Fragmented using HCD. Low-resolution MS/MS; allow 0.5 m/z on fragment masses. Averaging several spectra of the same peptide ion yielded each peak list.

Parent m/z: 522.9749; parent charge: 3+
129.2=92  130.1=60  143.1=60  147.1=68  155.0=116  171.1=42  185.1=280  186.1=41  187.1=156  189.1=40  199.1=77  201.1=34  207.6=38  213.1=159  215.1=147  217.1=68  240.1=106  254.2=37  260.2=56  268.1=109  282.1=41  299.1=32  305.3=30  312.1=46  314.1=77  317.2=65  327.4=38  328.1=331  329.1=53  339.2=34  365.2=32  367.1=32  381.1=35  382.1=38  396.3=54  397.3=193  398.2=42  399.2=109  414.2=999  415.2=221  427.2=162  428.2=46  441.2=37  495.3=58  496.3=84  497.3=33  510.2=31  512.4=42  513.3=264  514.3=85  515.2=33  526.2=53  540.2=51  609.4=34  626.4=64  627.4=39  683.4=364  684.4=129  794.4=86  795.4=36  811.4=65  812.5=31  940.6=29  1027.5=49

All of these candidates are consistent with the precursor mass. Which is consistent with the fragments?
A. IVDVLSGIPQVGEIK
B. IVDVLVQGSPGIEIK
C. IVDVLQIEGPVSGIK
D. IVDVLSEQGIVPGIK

D: IVDVLSEQGIVPGIK.

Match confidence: 99%
Matched peaks: y1 at 147.1, a2 at 185.1, y4²⁺ at 207.6, b2 at 213.1, y2 at 260.2, y3-H2O at 299.1, y3 at 317.2, b3 at 328.1, y4-NH3 or y8-H2O²⁺ at 397.3, a4 at 399.2, y4 at 414.2, y4 M+1 at 415.2, b4 at 427.2, b4 M+1 at 428.2, y5-H2O at 495.3, y5-NH3 at 496.3, y5-NH3 M+1 at 497.3, y5 at 513.3, b5 at 540.2, y6 at 626.4, y7 at 683.4, y7 M+1 at 684.4, y8-NH3 at 794.4, y8-NH3 M+1 at 795.4, y8 at 811.4, y8 M+1 at 812.5, y9 at 940.6, y10 at 1027.5